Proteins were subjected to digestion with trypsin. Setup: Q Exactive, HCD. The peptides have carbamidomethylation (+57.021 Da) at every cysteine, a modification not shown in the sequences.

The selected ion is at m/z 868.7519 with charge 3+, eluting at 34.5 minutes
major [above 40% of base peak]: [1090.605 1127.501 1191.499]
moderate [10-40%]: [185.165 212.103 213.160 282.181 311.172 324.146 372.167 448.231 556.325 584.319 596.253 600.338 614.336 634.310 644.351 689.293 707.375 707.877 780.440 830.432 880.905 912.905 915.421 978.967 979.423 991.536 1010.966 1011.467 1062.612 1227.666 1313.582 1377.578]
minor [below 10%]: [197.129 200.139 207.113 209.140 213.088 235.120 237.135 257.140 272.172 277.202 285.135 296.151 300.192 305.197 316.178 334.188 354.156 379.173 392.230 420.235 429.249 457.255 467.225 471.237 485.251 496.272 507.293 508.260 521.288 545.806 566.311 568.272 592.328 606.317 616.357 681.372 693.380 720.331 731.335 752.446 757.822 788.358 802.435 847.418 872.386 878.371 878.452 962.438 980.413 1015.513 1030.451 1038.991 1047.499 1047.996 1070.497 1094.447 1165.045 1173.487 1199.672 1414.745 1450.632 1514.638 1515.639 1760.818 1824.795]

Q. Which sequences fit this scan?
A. VLSFHPVPNVHWPDTM[Oxidation]YTYER
Estimated probability: 0.99

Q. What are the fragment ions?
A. a2 at 185.165, int. PV at 197.129, int. VH-CO at 209.140, int. PN at 212.103, int. PD at 213.088, b2 at 213.160, int. HP at 235.120, int. VH at 237.135, int. FH-CO at 257.140, b3-H2O at 282.181, int. FH at 285.135, int. HW-CO at 296.151, b3 at 300.192, int. VPN at 311.172, int. HW at 324.146, int. HPV at 334.188, int. SFH-H2O at 354.156, int. SFH at 372.167, b4-H2O at 429.249, int. PNVH at 448.231, y3 at 467.225, int. LSFH at 485.251, b9 2+ at 496.272, int. PVPNV at 507.293, b10 2+ at 545.806, a5 at 556.325, b5-H2O at 566.311, y4 at 568.272, b5 at 584.319, y9 2+ at 596.253, b11 2+ at 614.336, int. PNVHW at 634.310, int. PVPNVH at 644.351, b6 at 681.372, y10 2+ at 689.293, b12 2+ at 707.375, b12 2+ 13C at 707.877, y5 at 731.335, a7 at 752.446, y11 2+ at 757.822, b7 at 780.440, precursor-CH4SO 3+ at 847.418, y6 at 878.371, y14-CH4SO 2+ at 880.905, y14 2+ at 912.905, y7-CH4SO at 915.421, y15 2+ at 962.438, y16-CH4SO 2+ at 978.967, y7 at 979.423, b9 at 991.536, y16 2+ at 1010.966, y16 2+ 13C at 1011.467, y8-CH4SO at 1030.451, a10 at 1062.612, y17-H2O 2+ at 1070.497, b10 at 1090.605, y8 at 1094.447, y9-CH4SO at 1127.501, y9-H2O at 1173.487, y9 at 1191.499, a11 at 1199.672, b11 at 1227.666, y10-CH4SO at 1313.582, y10 at 1377.578, y11-CH4SO at 1450.632, y11 at 1514.638, y11 13C at 1515.639, y14 at 1824.795

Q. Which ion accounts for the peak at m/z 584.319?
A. The peak at m/z 584.319 belongs to b5, i.e. the first 5 residues (VLSFH), charge 1+.

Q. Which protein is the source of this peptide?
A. Beta-lactamase domain protein (Cthe_1485, A3DFI5, Acetivibrio thermocellus), residues 147 to 167; it is shared, with other genes numbering 2.

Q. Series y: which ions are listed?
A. y3, y4, y5, y6, y7, y8, y9, y10, y11, y14, y15 and y16.

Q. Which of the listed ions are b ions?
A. b2, b3, b5, b6, b7, b9, b10, b11 and b12.